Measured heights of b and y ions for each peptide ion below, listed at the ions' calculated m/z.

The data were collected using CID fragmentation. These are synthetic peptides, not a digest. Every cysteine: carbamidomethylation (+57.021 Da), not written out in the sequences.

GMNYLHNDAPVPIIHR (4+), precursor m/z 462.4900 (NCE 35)
175.119 [1] = y1
189.069 [5] = b2
213.135 [1] = y3^2
245.494 [1] = y6^3
277.845 [2] = y7^3
301.524 [1] = y8^3
303.112 [1] = b3
312.178 [1] = y2
318.203 [19] = y5^2
339.866 [1] = y9^3
367.737 [1] = y6^2
377.880 [1] = y10^3
415.684 [2] = b7^2
416.264 [15] = y7^2
423.567 [2] = y11^3
425.262 [4] = y3
451.782 [10] = y8^2
473.198 [1] = b8^2
508.716 [7] = b9^2
515.616 [11] = y13^3
538.346 [2] = y4
553.630 [100] = y14^3
557.243 [3] = b10^2
558.280 [1] = b15^3
566.317 [1] = y10^2
579.260 [2] = b5
597.310 [1] = y15^3
606.777 [4] = b11^2
634.847 [1] = y11^2
635.399 [11] = y5
655.303 [1] = b12^2
691.389 [1] = y12^2
711.845 [1] = b13^2
716.318 [1] = b6
734.467 [1] = y6
768.387 [1] = b14^2
772.920 [1] = y13^2
830.361 [1] = b7
831.520 [1] = y7
902.557 [1] = y8
945.388 [1] = b8
1016.425 [1] = b9
1017.584 [1] = y9
1212.547 [1] = b11

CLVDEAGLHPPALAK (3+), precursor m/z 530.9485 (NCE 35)
218.150 [1] = y2
250.166 [1] = y5^2
274.122 [10] = b2
298.692 [1] = y6^2
331.234 [1] = y3
367.221 [3] = y7^2
373.190 [7] = b3
402.271 [1] = y4
452.274 [4] = y9^2
487.793 [16] = y10^2
498.234 [6] = b9^2
499.324 [3] = y5
546.761 [1] = b10^2
552.314 [5] = y11^2
595.287 [1] = b11^2
596.377 [10] = y6
609.828 [39] = y12^2
617.260 [2] = b5
630.806 [1] = b12^2
659.362 [100] = y13^2
687.348 [1] = b13^2
688.297 [1] = b6
715.904 [4] = y14^2
733.436 [2] = y7
745.319 [1] = b7
846.520 [1] = y8
858.403 [1] = b8
903.541 [1] = y9
974.578 [1] = y10
995.461 [1] = b9
1092.514 [1] = b10
1189.567 [1] = b11
1218.648 [1] = y12

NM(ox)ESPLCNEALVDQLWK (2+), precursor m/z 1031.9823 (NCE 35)
333.192 [7] = y2
391.128 [6] = b3
446.276 [6] = y3
478.160 [17] = b4
551.301 [1] = y9^2
574.335 [16] = y4
575.213 [3] = b5
608.322 [1] = y10^2
688.297 [9] = b6
688.337 [9] = y11^2
689.362 [65] = y5
744.879 [1] = y12^2
788.430 [43] = y6
793.406 [21] = y13^2
836.922 [12] = y14^2
848.328 [7] = b7
901.443 [38] = y15^2
901.514 [38] = y7
962.371 [5] = b8
972.551 [30] = y8
974.961 [6] = y16^2
1091.413 [9] = b9
1101.594 [14] = y9
1162.450 [9] = b10
1215.637 [29] = y10
1275.534 [14] = b11
1374.603 [26] = b12
1375.667 [53] = y11
1488.752 [4] = y12
1489.630 [14] = b13
1585.804 [100] = y13
1617.688 [5] = b14
1672.836 [27] = y14
1730.772 [9] = b15
1801.879 [10] = y15
1916.852 [3] = b16

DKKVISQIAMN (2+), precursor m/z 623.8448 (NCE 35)
244.129 [13] = b2
264.101 [14] = y2
335.138 [9] = y3
336.208 [2] = b6^2
372.224 [9] = b3
400.237 [15] = b7^2
448.222 [9] = y4
456.779 [12] = b8^2
471.293 [23] = b4
492.298 [42] = b9^2
502.284 [13] = y9^2
557.818 [93] = b10^2
566.331 [77] = y10^2
576.281 [10] = y5
584.377 [100] = b5
663.313 [22] = y6
671.409 [15] = b6
776.397 [12] = y7
799.467 [31] = b7
875.466 [6] = y8
912.551 [52] = b8
983.588 [50] = b9
1003.560 [18] = y9
1114.629 [12] = b10
1131.655 [1] = y10

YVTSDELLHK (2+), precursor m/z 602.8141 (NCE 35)
263.139 [19] = b2
284.172 [5] = y2
320.195 [2] = y5^2
364.187 [9] = b3
377.708 [2] = y6^2
397.256 [6] = y3
421.224 [4] = y7^2
451.219 [3] = b4
471.748 [43] = y8^2
510.340 [7] = y4
521.282 [11] = y9^2
529.761 [4] = b9^2
566.246 [13] = b5
639.382 [9] = y5
695.288 [2] = b6
754.409 [10] = y6
808.372 [2] = b7
841.441 [23] = y7
921.456 [4] = b8
942.489 [100] = y8
1041.557 [2] = y9
1058.515 [10] = b9

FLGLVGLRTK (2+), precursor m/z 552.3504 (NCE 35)
248.160 [2] = y2
261.160 [11] = b2
287.687 [4] = y5^2
318.181 [27] = b3
337.221 [4] = y6^2
404.262 [16] = y3
422.274 [60] = y8^2
431.265 [22] = b4
478.816 [36] = y9^2
479.298 [36] = b9^2
517.346 [20] = y4
530.334 [81] = b5
574.367 [100] = y5
673.436 [96] = y6
700.439 [4] = b7
786.520 [25] = y7
843.541 [65] = y8
856.540 [14] = b8
956.625 [5] = y9
957.588 [16] = b9

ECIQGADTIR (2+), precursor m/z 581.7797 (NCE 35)
175.119 [4] = y1
288.161 [5] = y5^2
288.203 [5] = y2
290.081 [6] = b2
380.701 [4] = y7^2
389.251 [14] = y3
403.165 [5] = b3
437.243 [8] = y8^2
504.278 [43] = y4
517.258 [2] = y9^2
531.223 [4] = b4
575.315 [8] = y5
588.245 [2] = b5
632.336 [100] = y6
659.282 [3] = b6
760.395 [42] = y7
774.309 [2] = b7
873.479 [14] = y8
875.356 [1] = b8
988.440 [2] = b9
1033.510 [1] = y9